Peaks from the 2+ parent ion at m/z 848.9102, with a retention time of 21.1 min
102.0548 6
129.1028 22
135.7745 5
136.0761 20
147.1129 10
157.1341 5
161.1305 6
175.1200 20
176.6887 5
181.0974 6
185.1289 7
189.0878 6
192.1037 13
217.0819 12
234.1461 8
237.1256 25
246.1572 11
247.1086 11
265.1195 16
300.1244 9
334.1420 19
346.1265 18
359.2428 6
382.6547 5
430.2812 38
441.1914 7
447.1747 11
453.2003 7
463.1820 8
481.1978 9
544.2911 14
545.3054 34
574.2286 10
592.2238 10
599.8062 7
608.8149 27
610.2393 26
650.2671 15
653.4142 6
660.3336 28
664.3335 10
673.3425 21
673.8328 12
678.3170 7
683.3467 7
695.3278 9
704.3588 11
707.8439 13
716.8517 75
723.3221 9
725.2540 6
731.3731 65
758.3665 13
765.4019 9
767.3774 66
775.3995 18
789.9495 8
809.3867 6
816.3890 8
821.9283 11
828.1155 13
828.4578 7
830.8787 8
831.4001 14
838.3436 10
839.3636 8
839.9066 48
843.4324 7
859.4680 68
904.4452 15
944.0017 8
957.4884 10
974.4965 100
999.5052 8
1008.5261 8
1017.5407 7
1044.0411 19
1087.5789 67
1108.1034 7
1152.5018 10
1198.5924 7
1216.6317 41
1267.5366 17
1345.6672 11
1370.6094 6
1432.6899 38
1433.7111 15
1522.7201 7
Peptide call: YTSEEIDKADDALAR
Probability: 0.99
Molecular formula: C71H113N19O29 | Precursor mass error: +6.3 ppm | Bond coverage: 14 of 14 | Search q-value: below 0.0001 | From protein: Metal ABC transporter ATP-binding protein (C3Y92_12425, A0A4P6HLV0) | Position in protein: 114-128 | Neutral mass: 1695.806 Da | Residues the ladder does not order: none
Peak annotations: 175.1200 y1; 246.1572 y2; 359.2428 y3; 430.2812 y4; 545.3054 y5; 660.3336 y6; 731.3731 y7; 859.4680 y8; 974.4965 y9; 1087.5789 y10; 544.2911 y10++; 1216.6317 y11; 608.8149 y11++; 1345.6672 y12; 673.3425 y12++; 1432.6899 y13; 716.8517 y13++; 767.3774 y14++; 265.1195 b2; 481.1978 b4; 610.2393 b5; 723.3221 b6; 838.3436 b7; 1152.5018 b10; 1267.5366 b11; 599.8062 y11-H2O++; 664.3335 y12-H2O++; 707.8439 y13-H2O++; 758.3665 y14-H2O++; 247.1086 b2-H2O; 334.1420 b3-H2O; 463.1820 b4-H2O; 592.2238 b5-H2O; 237.1256 a2; 453.2003 a4; 695.3278 a6; 839.9066 precursor-H2O++; 157.1341 AL-CO internal; 185.1289 AL internal; 189.0878 TS internal; 217.0819 SE internal; 346.1265 SEE internal; 447.1747 TSEE internal; 102.0548 imm. E; 136.0761 imm. Y

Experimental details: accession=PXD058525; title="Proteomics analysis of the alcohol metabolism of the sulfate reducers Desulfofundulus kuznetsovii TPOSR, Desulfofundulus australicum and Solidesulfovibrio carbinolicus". Conditions of this sample: material: cells; genotype: wild type; treatment: electron donor: methanol; dose: 20 mM; medium: sulfate basal medium with cobalt and vitamin B12; time: mid-exponential phase. The proteins were cleaved with trypsin. The instrument was Orbitrap Exploris 480, and the fragmentation method was HCD.